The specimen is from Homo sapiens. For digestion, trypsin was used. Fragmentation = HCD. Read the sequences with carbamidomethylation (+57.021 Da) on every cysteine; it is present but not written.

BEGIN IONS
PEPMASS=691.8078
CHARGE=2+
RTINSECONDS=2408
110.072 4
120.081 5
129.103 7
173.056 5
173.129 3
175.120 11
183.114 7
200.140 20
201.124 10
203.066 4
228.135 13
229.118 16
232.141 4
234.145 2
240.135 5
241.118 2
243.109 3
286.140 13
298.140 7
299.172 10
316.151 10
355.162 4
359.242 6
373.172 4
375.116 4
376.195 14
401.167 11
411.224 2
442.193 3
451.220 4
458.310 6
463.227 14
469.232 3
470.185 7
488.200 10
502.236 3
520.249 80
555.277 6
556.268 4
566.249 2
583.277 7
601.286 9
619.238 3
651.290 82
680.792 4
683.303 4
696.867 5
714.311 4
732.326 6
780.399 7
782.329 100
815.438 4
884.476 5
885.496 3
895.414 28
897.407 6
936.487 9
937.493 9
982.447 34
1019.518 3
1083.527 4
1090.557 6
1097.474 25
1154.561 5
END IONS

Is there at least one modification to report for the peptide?
Modifications to report: none.

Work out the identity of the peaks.
175.120 [y1 +R] | 232.141 [y2 +G] | 376.195 [y4 +GS] | 463.227 [y5 +S] | 520.249 [y6 +G] | 651.290 [y7 +M] | 782.329 [y8 +M] | 895.414 [y9 +L] | 982.447 [y10 +S] | 1097.474 [y11 +D] | 173.056 [b2 +GD] | 286.140 [b3 +L] | 401.167 [b4 +D] | 488.200 [b5 +S] | 601.286 [b6 +L] | 732.326 [b7 +M] | 502.236 [y6-H2O] | 470.185 [b5-H2O] | 583.277 [b6-H2O] | 714.311 [b7-H2O] | 373.172 [a4] | 173.129 [internal-SL-CO] | 183.114 [internal-SL-H2O] | 201.124 [internal-SL] | 203.066 [internal-DS] | 229.118 [internal-DL] | 298.140 [internal-LDS-H2O] | 316.151 [internal-LDS]

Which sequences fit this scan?
GDLDSLMMGSGSGR
Estimated confidence: 0.99